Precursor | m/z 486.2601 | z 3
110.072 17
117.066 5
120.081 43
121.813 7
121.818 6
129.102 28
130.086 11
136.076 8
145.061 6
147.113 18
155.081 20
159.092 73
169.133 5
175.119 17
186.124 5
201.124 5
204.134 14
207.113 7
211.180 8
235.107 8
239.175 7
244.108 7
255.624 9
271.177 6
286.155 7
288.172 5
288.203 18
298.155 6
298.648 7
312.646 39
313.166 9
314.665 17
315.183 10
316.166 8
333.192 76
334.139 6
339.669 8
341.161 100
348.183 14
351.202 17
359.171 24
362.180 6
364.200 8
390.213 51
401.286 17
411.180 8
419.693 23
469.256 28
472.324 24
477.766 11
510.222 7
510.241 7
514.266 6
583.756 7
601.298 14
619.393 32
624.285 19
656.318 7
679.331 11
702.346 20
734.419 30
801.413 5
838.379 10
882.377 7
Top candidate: TRHDNVDFAIIR
How sure: secure
Other contenders: none found
PTMs: none | Elemental formula: C63H101N21O19 | Calculated monoisotopic mass: 1455.7583 Da | Precursor mass error: +0.1 ppm | Matched intensity: 31% | Cleavages seen: 8 of 11 | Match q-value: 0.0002 | Organism: Phaffia rhodozyma | Measured neutral mass: 1455.758 Da | Order not fixed by the main ion series: T1-D4
Assigned peaks:
120.081,imm(F)
312.646,b5++
619.393,y5
734.419,y6
472.324,y4
419.693,b7++
624.285,b5
288.203,y2
110.072,imm(H)
401.286,y3
175.119,y1
838.379,b7
255.624,b4++
411.180,b7-NH3++
510.241,b4
362.180,b6++
334.139,int(DFA)
271.177,y2-NH3

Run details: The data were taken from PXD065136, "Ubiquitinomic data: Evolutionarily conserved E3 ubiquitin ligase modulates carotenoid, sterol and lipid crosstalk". Organism: Phaffia rhodozyma. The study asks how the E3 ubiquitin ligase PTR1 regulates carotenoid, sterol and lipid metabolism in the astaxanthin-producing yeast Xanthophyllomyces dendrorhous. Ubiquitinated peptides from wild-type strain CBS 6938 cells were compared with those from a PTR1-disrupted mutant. Sample details: strain: CBS 6938; genotype: wild type; material: cells; time: 12 h culture; extract: K-ε-GG ubiquitin remnant peptide enrichment. The digesting enzyme was trypsin. Run on Q Exactive HF-X, fragmented with HCD.